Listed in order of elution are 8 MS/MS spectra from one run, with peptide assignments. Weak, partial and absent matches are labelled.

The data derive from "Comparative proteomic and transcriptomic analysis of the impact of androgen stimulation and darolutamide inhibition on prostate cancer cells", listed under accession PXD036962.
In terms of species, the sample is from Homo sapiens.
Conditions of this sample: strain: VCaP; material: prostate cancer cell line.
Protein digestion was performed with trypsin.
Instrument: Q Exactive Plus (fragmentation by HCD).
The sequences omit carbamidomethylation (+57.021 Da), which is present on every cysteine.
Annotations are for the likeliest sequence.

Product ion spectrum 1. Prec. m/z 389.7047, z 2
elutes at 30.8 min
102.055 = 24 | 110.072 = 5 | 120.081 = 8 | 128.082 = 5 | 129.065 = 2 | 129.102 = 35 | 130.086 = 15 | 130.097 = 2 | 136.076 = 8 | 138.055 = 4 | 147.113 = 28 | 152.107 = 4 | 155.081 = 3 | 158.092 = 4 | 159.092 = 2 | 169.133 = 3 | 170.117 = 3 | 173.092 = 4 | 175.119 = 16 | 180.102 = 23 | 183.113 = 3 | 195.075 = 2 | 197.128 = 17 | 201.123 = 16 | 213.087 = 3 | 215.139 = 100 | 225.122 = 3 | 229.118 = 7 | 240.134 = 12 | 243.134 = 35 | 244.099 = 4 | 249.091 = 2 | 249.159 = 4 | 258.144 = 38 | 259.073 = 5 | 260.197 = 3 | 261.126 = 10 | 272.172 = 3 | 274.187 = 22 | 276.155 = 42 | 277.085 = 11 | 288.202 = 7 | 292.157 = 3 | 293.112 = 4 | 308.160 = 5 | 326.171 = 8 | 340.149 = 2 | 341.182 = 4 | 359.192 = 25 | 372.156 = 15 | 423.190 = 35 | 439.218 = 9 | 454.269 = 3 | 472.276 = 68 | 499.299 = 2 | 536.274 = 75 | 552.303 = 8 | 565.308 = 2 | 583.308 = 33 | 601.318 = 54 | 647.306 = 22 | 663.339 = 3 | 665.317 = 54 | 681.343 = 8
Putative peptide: no confident match

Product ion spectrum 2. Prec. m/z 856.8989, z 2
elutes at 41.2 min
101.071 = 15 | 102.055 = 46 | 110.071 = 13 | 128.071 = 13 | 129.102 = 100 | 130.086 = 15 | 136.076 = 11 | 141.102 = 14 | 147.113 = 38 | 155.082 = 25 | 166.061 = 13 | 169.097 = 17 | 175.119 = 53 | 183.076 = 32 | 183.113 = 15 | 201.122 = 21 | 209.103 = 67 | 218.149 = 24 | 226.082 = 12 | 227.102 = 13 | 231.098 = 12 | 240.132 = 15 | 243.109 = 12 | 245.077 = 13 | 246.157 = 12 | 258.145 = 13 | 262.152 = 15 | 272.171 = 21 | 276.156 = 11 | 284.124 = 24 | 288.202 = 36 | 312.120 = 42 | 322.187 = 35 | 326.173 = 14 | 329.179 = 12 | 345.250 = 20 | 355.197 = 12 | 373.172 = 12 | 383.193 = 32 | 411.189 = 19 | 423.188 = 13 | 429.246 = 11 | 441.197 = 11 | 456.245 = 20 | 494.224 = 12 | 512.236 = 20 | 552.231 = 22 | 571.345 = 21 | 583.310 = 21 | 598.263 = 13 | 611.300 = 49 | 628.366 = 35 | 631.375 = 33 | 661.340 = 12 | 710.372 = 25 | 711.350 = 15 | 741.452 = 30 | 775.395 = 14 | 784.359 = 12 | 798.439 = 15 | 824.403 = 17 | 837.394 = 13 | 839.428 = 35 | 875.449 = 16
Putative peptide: no confident match

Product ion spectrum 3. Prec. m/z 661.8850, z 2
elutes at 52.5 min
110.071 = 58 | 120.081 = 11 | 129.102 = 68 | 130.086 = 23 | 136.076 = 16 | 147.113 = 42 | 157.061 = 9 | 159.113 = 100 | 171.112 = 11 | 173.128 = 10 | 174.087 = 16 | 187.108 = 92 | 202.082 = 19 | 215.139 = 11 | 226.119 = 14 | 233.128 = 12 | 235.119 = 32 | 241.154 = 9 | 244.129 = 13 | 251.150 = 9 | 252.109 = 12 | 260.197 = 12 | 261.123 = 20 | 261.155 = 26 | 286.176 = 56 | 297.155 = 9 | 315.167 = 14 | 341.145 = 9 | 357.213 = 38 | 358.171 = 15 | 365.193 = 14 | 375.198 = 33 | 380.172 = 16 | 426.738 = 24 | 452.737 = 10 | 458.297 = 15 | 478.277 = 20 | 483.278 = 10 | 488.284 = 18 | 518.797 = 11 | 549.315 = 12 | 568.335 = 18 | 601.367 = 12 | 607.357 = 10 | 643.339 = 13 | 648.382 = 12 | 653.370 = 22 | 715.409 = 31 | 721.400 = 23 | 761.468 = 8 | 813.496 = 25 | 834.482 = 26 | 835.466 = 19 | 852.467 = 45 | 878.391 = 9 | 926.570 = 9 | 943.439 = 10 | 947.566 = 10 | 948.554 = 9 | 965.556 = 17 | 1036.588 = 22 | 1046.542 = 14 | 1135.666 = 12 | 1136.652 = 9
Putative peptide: unidentified

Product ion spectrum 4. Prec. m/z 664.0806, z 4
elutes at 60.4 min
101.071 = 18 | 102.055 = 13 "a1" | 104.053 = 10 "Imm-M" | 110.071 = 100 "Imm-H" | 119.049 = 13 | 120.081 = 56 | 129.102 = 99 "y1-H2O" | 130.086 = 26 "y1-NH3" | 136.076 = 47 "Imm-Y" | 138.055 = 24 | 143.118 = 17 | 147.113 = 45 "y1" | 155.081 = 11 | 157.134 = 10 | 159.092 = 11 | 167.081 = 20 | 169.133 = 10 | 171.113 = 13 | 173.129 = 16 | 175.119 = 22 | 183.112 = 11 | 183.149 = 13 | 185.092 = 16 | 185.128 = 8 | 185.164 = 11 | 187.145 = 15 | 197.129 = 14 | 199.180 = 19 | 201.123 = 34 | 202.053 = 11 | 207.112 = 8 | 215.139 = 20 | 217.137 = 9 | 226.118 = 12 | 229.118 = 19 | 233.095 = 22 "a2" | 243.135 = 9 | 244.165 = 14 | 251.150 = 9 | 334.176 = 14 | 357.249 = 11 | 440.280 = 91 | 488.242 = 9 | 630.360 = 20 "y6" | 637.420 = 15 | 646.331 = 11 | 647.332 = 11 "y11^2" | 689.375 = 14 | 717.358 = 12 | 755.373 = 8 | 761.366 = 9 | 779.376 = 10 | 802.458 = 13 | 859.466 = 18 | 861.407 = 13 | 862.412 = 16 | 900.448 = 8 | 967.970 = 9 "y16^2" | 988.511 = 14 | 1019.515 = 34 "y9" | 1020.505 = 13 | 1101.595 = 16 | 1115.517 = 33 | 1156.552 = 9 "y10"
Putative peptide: EMITMLHYDLLHHPYEPSGNKK
Confidence in the match: 0.85
Close rivals: other, 0.15
Mods: none; Precursor mass error: +3.9 ppm; Bond coverage: 6 of 21

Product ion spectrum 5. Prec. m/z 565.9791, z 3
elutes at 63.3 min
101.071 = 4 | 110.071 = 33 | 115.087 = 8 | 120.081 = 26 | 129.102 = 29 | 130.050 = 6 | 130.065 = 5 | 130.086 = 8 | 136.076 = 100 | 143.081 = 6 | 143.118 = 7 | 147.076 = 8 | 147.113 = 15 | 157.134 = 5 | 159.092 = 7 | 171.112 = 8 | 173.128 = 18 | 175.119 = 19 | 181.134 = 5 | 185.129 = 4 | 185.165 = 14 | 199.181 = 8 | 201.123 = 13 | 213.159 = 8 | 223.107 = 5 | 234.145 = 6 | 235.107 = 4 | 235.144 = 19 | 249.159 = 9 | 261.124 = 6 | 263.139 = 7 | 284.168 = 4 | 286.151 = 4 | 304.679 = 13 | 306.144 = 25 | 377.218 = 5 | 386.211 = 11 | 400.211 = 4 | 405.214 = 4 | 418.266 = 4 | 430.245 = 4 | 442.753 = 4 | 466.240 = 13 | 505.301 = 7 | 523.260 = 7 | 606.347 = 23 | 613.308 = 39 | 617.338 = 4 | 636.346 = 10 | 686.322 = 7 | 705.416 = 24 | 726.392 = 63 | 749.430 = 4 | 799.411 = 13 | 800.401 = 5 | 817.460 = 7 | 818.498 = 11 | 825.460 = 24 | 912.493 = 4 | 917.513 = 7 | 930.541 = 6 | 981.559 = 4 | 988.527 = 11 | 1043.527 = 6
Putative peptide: unassigned

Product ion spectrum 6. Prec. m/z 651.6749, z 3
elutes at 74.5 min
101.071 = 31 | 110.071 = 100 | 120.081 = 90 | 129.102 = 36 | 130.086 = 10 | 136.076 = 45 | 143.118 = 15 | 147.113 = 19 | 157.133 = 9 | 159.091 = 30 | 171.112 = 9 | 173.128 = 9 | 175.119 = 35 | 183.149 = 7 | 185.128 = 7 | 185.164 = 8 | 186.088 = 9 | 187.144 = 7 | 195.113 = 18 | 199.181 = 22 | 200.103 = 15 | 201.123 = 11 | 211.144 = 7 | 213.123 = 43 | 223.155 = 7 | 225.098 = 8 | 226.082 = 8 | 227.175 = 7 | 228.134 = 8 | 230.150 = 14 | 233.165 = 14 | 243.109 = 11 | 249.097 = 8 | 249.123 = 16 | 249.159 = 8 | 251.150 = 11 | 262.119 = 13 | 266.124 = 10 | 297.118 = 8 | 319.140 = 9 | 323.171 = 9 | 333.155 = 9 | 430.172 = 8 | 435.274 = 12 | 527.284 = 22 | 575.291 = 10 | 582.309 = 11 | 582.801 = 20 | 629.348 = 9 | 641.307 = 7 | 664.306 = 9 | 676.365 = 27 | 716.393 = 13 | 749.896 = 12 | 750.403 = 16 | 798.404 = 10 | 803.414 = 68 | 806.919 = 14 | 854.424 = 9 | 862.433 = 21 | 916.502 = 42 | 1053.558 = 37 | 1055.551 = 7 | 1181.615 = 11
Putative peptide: not identified

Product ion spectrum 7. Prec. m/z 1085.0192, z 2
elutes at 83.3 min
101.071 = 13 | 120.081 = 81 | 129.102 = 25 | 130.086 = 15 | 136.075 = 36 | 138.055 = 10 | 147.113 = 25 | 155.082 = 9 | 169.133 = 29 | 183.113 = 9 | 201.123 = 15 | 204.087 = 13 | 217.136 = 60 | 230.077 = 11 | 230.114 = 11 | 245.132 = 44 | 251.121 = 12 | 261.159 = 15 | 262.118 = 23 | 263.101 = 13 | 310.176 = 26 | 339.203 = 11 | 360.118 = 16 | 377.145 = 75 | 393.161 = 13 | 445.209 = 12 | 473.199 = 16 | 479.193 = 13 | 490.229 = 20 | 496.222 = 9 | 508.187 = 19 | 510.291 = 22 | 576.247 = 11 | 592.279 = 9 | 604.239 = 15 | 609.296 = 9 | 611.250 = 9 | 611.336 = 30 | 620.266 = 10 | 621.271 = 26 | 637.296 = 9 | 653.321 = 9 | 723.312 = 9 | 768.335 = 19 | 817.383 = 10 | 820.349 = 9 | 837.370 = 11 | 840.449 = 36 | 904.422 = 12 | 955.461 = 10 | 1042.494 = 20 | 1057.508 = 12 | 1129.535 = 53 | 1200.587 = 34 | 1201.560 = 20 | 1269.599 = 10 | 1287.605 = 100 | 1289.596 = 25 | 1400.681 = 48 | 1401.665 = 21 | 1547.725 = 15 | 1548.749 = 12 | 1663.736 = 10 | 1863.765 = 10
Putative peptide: no peptide assigned

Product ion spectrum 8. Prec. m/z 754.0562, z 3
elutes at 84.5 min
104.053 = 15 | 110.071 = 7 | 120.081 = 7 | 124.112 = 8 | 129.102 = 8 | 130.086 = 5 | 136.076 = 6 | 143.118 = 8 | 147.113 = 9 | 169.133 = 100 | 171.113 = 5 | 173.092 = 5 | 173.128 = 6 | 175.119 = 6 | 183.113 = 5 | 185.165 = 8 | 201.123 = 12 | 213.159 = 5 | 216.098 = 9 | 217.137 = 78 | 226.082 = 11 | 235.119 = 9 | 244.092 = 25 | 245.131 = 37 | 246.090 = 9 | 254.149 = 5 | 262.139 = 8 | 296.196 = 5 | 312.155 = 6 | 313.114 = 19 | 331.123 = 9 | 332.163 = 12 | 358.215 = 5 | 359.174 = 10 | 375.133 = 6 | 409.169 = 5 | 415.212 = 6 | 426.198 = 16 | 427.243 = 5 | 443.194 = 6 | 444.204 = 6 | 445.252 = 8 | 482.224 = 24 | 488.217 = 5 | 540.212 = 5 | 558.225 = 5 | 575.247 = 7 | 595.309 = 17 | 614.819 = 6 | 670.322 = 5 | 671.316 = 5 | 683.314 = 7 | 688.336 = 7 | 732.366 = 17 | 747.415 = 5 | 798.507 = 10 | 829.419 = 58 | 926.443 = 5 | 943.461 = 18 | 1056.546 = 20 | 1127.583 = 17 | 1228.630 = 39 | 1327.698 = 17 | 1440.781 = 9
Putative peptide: not identified